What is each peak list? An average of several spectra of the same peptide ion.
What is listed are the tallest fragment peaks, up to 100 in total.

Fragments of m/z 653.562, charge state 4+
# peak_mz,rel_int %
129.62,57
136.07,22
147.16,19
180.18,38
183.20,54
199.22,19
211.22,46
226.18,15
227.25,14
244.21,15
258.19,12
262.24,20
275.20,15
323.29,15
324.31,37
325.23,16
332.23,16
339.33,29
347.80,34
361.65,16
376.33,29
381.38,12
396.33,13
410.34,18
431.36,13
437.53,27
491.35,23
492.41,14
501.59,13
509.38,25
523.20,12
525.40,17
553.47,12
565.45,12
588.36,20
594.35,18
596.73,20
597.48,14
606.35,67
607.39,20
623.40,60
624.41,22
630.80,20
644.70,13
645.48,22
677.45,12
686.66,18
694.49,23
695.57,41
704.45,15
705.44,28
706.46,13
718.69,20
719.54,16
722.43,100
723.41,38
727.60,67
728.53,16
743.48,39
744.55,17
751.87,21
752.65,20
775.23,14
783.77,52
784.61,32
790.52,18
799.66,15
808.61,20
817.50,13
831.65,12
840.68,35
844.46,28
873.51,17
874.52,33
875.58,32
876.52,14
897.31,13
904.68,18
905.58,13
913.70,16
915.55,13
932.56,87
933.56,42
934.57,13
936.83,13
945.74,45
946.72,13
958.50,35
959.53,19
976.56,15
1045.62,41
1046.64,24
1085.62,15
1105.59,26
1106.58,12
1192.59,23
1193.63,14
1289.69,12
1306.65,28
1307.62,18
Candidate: KYGC(+57.02)NVPLLLM(+15.99)NSFNTHDDTQK
ID confidence: high, 99%
Matched intensity: 50%
Peak annotations: 722.43 (b6), 932.56 (b8), 606.35 (y5), 727.60 (y12 2+), 623.40 (b5), 783.77 (y13 2+), 945.74 (y16 2+), 933.56 (b8 13C), 1045.62 (b9), 743.48 (y6), 723.41 (b6 13C), 840.68 (y14 2+), 958.50 (y8), 376.33 (y3), 1306.65 (y11), 844.46 (y7), 1105.59 (y9), 509.38 (b4), 1046.64 (b9 13C), 491.35 (y4), 1192.59 (y10), 136.07 (imm Y), 624.41 (b5 13C), 607.39 (y5 13C), 588.36 (y5-H2O), 147.16 (y1), 959.53 (y8 13C), 1307.62 (y11 13C), 410.34 (b7 2+), 744.55 (y6 13C), 332.23 (b3-NH3), 704.45 (b6-H2O), 275.20 (y2 or b2-NH3), 1193.63 (y10 13C), 915.55 (b8-NH3), 897.31 (y15 2+), 553.47 (y9 2+), 1106.58 (y9 13C), 258.19 (y2-NH3)

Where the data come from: The sample material stems from Zea mays. Fragmentation | HCD. The fragment scans are low resolution (about ±0.5 m/z).